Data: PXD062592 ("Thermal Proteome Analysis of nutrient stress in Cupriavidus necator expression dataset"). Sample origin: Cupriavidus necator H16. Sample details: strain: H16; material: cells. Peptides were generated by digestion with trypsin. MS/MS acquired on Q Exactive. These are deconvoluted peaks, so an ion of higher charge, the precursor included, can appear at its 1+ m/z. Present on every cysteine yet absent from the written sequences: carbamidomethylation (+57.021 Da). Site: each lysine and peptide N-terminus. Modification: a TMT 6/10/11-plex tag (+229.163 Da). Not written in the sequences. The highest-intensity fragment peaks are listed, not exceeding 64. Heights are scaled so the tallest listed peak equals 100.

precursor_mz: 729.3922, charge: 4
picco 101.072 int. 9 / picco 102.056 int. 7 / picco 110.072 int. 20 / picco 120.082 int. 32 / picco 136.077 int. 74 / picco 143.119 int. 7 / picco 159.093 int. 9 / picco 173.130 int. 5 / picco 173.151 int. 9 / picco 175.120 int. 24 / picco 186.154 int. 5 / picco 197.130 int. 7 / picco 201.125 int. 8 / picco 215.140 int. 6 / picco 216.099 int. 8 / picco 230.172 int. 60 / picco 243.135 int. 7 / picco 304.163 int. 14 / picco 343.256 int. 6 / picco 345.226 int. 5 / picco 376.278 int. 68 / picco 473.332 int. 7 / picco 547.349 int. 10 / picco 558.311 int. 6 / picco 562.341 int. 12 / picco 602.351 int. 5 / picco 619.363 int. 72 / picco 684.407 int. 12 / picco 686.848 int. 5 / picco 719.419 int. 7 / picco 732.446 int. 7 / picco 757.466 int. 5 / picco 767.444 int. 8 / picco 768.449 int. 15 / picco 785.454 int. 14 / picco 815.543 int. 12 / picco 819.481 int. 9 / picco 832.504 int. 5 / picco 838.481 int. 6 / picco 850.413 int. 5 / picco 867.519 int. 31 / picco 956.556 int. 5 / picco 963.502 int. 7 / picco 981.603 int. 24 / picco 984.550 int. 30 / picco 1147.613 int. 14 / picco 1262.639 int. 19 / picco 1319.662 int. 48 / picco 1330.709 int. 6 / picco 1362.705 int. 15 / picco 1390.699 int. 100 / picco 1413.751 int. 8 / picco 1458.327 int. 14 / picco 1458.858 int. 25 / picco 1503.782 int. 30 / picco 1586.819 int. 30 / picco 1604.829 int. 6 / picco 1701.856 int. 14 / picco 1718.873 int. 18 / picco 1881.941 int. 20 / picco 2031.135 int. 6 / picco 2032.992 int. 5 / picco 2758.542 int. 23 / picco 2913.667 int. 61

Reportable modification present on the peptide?
No, none.

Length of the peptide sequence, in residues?
23 residues in total.

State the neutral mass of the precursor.
Mass (neutral) 2913.540 Da, computed as (m/z − 1.00728) × 4.

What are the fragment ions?
376.278: y1 +K; 562.341: y3 +AD; 619.363: y4 +G; 732.446: y5 +L; 819.481: y6 +S; 547.349: b3 +VFA; 684.407: b4 +H; 785.454: b5 +T; 984.550: b7 +AQ; 1147.613: b8 +Y; 1262.639: b9 +D; 1319.662: b10 +G; 1390.699: b11 +A; 1503.782: b12 +I; 1604.829: b13 +T; 1718.873: b14 +N; 1881.941: b15 +Y; 767.444: b5-H2O; 838.481: b6-H2O; 686.848: b11-H2O++; 1586.819: b13-H2O; 1701.856: b14-NH3; 956.556: a7; 1362.705: a11; 173.130: internal-SL-CO; 197.130: internal-IT-H2O; 201.125: internal-SL; 215.140: internal-IT; 216.099: internal-TN; 101.072: imm. Q; 110.072: imm. H; 120.082: imm. F; 136.077: imm. Y; 230.172: intact tag

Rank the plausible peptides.
VFAHTAQYDGAITNYLTSLGADK
ID confidence: high
Alternatives: none close

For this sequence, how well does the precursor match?
The calculated m/z comes out at 729.3892, for an error of +4.1 ppm.

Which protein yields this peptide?
Bifunctional purine biosynthesis protein PurH (purH, Q0KEC0), residues 176 to 198.